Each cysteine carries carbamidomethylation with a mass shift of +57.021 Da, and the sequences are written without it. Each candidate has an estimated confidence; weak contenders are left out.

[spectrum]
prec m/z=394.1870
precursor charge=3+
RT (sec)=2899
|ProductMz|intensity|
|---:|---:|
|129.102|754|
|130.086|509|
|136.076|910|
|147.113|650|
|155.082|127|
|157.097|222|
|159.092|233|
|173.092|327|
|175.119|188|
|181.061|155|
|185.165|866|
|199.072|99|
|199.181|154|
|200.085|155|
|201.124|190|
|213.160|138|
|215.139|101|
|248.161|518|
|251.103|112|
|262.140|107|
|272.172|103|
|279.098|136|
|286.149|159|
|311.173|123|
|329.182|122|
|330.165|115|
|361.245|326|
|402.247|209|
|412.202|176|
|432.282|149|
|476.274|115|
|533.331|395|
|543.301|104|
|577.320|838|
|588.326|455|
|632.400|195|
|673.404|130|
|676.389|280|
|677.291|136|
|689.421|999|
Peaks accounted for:
147.113,y1
262.140,y2
412.202,y6++
129.102,y1-H2O
130.086,y1-NH3
330.165,a3
Proposed peptide: EDLEREFDK [90%]
Formula: C50H77N13O20
Mass error: -1.4 ppm
Cleavages seen: 3 of 8
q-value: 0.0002
Protein match: RRM domain-containing protein (733137, A0A8R2G9Y2)
Neutral mass: 1179.539 Da
Stretches of unproven order: E1-L3, E4-F7

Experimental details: In terms of species, the sample is from Bombyx mori. Conditions of this sample: material: whole animal; time: egg, freshly laid (white); stage: egg. Digestion: trypsin. Which instrument and fragmentation? Orbitrap Exploris 480 and HCD.